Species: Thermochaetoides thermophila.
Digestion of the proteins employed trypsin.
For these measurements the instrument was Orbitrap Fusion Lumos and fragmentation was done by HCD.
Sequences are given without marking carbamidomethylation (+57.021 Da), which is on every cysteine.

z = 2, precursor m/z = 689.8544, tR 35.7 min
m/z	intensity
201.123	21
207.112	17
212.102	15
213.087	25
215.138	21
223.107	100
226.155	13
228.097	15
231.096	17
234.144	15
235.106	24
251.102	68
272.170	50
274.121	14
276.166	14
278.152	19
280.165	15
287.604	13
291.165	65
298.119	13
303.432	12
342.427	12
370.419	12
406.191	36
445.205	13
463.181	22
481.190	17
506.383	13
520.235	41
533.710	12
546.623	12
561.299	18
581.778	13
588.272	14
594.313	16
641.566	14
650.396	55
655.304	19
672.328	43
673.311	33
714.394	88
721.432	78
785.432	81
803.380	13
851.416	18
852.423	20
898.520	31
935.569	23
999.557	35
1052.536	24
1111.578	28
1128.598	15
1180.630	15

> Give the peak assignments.
mz,ion
272.170,y2 +PR
714.394,y6
785.432,y7 +A
898.520,y8 +I
999.557,y9 +T
1128.598,y10 +E
251.102,b2 +SY
481.190,b4 +ET
650.396,y6-CH4SO
721.432,y7-CH4SO
935.569,y9-CH4SO
1111.578,y10-NH3
463.181,b4-H2O
223.107,a2

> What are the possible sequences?
SYETIAPM[Oxidation]VVPR (secure)

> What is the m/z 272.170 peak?
m/z 272.170 corresponds to y2, i.e. the last 2 residues (PR), charge 1+.

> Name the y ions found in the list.
y2, y6, y7, y8, y9 and y10.

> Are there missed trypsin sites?
No.

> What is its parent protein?
V-type proton ATPase subunit C (CTHT_0059350, G0SEQ7, Chaetomium thermophilum), residues 200 to 211.